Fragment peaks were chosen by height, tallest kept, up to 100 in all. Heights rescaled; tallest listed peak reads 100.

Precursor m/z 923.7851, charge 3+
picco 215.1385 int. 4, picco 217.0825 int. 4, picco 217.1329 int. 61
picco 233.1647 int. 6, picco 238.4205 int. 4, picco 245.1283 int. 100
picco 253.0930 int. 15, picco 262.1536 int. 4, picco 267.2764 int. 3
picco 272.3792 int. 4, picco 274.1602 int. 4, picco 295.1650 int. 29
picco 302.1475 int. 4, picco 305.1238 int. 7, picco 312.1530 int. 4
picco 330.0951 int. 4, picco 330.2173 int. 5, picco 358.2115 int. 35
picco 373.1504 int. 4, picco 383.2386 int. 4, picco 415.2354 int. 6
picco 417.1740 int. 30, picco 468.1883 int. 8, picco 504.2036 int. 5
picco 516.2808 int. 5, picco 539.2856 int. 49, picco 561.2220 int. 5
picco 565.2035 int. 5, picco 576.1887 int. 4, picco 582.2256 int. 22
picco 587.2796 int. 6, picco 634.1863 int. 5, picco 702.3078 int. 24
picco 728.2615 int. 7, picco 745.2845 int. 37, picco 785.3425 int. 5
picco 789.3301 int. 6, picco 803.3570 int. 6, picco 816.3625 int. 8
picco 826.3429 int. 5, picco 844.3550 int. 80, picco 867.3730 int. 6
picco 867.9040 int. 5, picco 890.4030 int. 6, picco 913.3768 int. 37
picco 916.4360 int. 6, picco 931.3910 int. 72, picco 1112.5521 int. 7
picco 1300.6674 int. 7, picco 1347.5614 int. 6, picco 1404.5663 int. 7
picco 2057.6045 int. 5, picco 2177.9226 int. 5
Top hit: HDSQNYVSPGFDGLDTLITGLPFLY [90%]
Modifications: none; Formula: C128H185N29O40; Calculated monoisotopic mass: 2768.3334 Da; Intensity explained: 81%; Bonds covered: 11 of 24; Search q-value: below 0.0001; From protein: Protein fucoxanthin chlorophyll a/c protein (PTTT1_LOCUS43426, A0A8J9X5X0); Protein positions: 172-196
Annotated peaks: 245.1283 (PF internal), 844.3550 (b7), 931.3910 (b8), 217.1329 (PF-CO internal), 539.2856 (y4), 913.3768 (b8-H2O), 745.2845 (b6), 358.2115 (LPF internal), 417.1740 (PGFD internal), 295.1650 (y2), 582.2256 (b5), 253.0930 (b2), 816.3625 (a7), 468.1883 (b4), 728.2615 (b6-NH3), 1404.5663 (b13), 415.2354 (GLPF internal), 1347.5614 (b12), 587.2796 (PGFDGL internal), 867.3730 (b16^2+), 565.2035 (b5-NH3), 826.3429 (b7-H2O), 373.1504 (b6^2+), 217.0825 (DT internal), 302.1475 (PGF internal), 215.1385 (TL internal)

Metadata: The sample analysed here came from Phaeodactylum tricornutum. Experimental condition: material: cells. Peptides were generated by digestion with trypsin. The instrument used was Q Exactive Plus.